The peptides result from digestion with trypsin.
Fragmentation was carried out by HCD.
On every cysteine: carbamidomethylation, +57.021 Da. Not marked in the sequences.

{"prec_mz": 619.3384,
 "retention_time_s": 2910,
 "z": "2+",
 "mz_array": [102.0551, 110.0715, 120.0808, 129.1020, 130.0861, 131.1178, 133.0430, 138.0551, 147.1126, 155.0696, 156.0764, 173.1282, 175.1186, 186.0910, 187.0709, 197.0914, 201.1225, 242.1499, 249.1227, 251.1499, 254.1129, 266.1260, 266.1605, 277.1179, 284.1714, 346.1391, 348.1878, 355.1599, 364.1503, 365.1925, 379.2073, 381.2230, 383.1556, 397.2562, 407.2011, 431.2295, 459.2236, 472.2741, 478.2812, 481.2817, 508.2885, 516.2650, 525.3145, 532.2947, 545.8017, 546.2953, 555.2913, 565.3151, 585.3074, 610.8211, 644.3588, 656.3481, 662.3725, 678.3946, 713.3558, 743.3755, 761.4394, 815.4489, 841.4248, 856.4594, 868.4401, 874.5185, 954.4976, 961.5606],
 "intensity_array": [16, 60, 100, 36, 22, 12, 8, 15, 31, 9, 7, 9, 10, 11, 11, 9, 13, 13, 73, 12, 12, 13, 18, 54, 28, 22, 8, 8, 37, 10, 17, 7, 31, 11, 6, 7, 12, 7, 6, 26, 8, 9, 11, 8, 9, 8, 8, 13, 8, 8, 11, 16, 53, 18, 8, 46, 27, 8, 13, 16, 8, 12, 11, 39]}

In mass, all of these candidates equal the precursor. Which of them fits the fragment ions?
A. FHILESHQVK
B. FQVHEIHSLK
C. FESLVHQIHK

Result: C, FESLVHQIHK.

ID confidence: almost certain
Labelled peaks: 120.0808 is immonium F | 249.1227 is a2 | 110.0715 is immonium H | 277.1179 is b2 | 662.3725 is y5 | 961.5606 is y8 | 364.1503 is b3 | 129.1020 is y1-H2O | 147.1126 is y1 | 284.1714 is y2 | 761.4394 is y6 | 481.2817 is y8++ | 130.0861 is y1-NH3 | 346.1391 is b3-H2O | 266.1605 is y2-H2O | 379.2073 is internal-HQI | 102.0551 is immonium E | 201.1225 is internal-SL | 266.1260 is internal-HQ | 841.4248 is b7 | 242.1499 is internal-QI | 251.1499 is internal-IH | 459.2236 is b4-H2O | 874.5185 is y7 | 954.4976 is b8 | 525.3145 is y4 | 397.2562 is y3 | 365.1925 is internal-VHQ | 516.2650 is internal-HQIH | 173.1282 is internal-SL-CO | 545.8017 is y9++ | 508.2885 is y4-NH3 | 610.8211 is precursor-NH3++ | 713.3558 is b6 | 472.2741 is y8-H2O++ | 381.2230 is y6++